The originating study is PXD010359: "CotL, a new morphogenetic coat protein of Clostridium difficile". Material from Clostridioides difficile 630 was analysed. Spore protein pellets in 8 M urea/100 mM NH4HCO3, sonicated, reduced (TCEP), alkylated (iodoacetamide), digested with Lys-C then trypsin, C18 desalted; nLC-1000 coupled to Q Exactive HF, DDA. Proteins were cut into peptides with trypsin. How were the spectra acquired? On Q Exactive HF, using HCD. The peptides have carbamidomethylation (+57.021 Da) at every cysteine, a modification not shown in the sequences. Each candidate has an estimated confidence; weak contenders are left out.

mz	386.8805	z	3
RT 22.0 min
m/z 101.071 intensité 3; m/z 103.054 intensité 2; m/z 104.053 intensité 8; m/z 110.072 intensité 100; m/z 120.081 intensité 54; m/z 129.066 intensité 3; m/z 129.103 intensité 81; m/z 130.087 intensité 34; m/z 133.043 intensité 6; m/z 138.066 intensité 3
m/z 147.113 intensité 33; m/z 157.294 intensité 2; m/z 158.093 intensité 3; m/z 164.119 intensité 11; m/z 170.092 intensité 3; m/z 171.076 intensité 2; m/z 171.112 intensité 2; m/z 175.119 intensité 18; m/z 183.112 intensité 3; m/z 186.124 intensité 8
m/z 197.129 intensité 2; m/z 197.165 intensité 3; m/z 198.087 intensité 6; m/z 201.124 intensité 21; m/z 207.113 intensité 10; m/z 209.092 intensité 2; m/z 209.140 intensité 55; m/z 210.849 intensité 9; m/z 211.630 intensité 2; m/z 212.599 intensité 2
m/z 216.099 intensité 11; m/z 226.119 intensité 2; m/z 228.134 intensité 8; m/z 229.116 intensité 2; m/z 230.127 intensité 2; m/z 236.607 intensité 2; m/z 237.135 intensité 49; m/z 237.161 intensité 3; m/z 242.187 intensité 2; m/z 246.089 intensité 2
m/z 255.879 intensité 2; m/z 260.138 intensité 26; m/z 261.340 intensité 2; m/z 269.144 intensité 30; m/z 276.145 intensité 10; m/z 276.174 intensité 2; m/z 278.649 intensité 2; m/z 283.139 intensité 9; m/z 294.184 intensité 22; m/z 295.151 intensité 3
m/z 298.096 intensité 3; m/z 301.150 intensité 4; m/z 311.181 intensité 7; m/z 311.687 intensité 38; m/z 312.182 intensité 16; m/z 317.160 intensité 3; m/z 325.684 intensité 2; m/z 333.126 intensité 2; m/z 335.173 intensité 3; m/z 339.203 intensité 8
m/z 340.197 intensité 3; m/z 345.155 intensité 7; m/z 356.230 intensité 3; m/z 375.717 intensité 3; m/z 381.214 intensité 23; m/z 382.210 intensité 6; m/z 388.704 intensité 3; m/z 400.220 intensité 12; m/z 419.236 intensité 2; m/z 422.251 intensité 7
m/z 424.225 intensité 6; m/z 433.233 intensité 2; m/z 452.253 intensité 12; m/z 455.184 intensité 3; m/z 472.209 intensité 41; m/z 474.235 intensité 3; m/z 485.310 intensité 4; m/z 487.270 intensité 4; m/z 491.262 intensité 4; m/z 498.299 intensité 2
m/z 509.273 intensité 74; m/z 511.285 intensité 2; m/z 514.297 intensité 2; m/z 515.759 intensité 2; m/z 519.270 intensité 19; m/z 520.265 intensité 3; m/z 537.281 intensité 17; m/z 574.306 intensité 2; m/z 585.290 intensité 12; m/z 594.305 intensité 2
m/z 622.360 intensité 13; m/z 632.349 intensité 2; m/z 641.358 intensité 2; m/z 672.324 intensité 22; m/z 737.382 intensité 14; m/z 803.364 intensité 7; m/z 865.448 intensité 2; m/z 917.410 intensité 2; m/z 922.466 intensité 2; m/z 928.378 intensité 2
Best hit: HVGKDIGASFK 0.99
Modifications: none
Calculated mass: 1157.6193 Da
Intensity explained: 70%
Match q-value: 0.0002
Protein match: UPF0145 protein CD630_17110 (CD630_17110, Q186R7)
Annotated peaks: {"101.07": "int GA-CO", "110.07": "imm H", "120.08": "imm F", "129.07": "int GA", "129.10": "y1-H2O", "130.09": "y1-NH3", "147.11": "y1", "171.11": "int IG", "186.12": "int GK", "198.09": "int GAS-H2O", "209.14": "a2", "211.63": "b4(2+)", "216.10": "int GAS", "237.14": "b2", "260.14": "b5-H2O(2+)", "269.14": "b5(2+)", "276.15": "b3-H2O", "276.17": "y2-H2O", "294.18": "y2", "301.15": "int GKD", "311.69": "y6(2+)", "325.68": "b6(2+)", "381.21": "y3", "400.22": "int VGKD", "422.25": "b4", "424.23": "b9-H2O(2+)", "433.23": "b9(2+)", "452.25": "y4", "491.26": "y5-H2O", "509.27": "y5", "511.29": "y10(2+)", "519.27": "b5-H2O", "537.28": "b5", "622.36": "y6", "632.35": "b6-H2O", "737.38": "y7", "865.45": "b9"}